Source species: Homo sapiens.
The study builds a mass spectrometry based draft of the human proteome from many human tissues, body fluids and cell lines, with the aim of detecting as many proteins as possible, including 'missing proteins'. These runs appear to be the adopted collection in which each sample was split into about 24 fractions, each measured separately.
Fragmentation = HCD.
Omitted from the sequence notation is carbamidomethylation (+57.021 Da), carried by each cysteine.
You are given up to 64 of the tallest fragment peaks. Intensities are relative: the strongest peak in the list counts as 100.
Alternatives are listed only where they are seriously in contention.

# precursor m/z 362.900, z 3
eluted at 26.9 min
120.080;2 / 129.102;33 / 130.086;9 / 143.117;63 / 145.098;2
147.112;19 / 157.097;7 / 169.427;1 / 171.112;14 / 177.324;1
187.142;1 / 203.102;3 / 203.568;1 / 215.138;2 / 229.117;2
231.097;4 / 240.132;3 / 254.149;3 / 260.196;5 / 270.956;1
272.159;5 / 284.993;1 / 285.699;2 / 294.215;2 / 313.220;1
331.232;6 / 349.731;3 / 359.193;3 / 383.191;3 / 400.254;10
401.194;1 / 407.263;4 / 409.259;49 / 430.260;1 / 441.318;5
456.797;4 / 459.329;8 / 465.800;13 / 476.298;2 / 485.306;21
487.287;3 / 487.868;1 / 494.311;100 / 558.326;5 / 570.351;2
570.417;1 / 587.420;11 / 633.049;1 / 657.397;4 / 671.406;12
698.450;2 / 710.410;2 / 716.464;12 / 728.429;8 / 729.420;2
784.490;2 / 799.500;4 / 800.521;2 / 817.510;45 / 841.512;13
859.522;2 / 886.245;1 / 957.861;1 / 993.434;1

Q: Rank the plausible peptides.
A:
1. VGITEKKAIK: firm

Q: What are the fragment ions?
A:
m/z 147.112: y1
m/z 260.196: y2
m/z 331.232: y3
m/z 459.329: y4
m/z 587.420: y5
m/z 294.215: y5++
m/z 716.464: y6
m/z 817.510: y7
m/z 409.259: y7++
m/z 465.800: y8++
m/z 494.311: y9++
m/z 157.097: b2
m/z 130.086: y1-NH3
m/z 313.220: y3-H2O
m/z 441.318: y4-H2O
m/z 285.699: y5-NH3++
m/z 698.450: y6-H2O
m/z 349.731: y6-H2O++
m/z 799.500: y7-H2O
m/z 400.254: y7-H2O++
m/z 456.797: y8-H2O++
m/z 485.306: y9-H2O++
m/z 129.102: a2
m/z 143.117: GI-CO internal
m/z 171.112: GI internal
m/z 187.142: IT-CO internal
m/z 203.102: TE-CO internal
m/z 215.138: IT internal
m/z 231.097: TE internal
m/z 254.149: GIT-H2O internal
m/z 272.159: GIT internal
m/z 359.193: TEK internal
m/z 487.287: TEKK internal

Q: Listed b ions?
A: b2.